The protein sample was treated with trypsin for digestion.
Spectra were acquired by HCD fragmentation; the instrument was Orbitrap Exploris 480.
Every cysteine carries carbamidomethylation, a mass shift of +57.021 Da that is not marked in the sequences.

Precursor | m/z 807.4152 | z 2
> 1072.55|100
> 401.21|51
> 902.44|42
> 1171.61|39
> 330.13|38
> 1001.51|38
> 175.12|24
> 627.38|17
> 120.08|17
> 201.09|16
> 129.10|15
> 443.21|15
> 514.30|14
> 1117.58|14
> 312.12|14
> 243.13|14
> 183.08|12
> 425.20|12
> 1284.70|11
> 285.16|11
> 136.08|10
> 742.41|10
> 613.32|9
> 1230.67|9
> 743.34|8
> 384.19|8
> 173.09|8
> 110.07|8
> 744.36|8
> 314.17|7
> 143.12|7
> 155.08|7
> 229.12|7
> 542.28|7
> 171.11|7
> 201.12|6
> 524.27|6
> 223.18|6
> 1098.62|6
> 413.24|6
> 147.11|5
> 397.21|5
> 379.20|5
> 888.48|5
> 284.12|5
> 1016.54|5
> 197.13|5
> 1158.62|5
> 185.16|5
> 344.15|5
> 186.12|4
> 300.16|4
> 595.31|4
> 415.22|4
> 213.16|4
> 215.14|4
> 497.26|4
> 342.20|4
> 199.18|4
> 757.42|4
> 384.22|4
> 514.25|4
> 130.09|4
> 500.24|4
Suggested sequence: EAELVAVCDIIPER
How sure: confident, 99%
Calculated monoisotopic mass: 1612.8131 Da | Matched intensity: 74% | Bond coverage: 11 of 13 | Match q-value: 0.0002 | Precursor neutral mass: 1612.816 Da
Assignments: internal VA-CO = 143.12 | internal VA = 171.11 | a2+ = 173.09 | y1+ = 175.12 | b2-H2O+ = 183.08 | internal LV-CO = 185.16 | b2+ = 201.09 | internal DI-CO = 201.12 | internal LV = 213.16 | internal EL-CO = 215.14 | internal DI = 229.12 | internal EL = 243.13 | b3-H2O+ = 312.12 | internal AEL = 314.17 | b3+ = 330.13 | internal ELV = 342.20 | y3-NH3+ = 384.19 | y3+ = 401.21 | internal AELV = 413.24 | a4+ = 415.22 | b4-H2O+ = 425.20 | b4+ = 443.21 | y4+ = 514.30 | b5-H2O+ = 524.27 | b5+ = 542.28 | b6-H2O+ = 595.31 | b6+ = 613.32 | y5+ = 627.38 | y6+ = 742.41 | y7+ = 902.44 | y8+ = 1001.51 | y9+ = 1072.55 | y10+ = 1171.61 | y11+ = 1284.70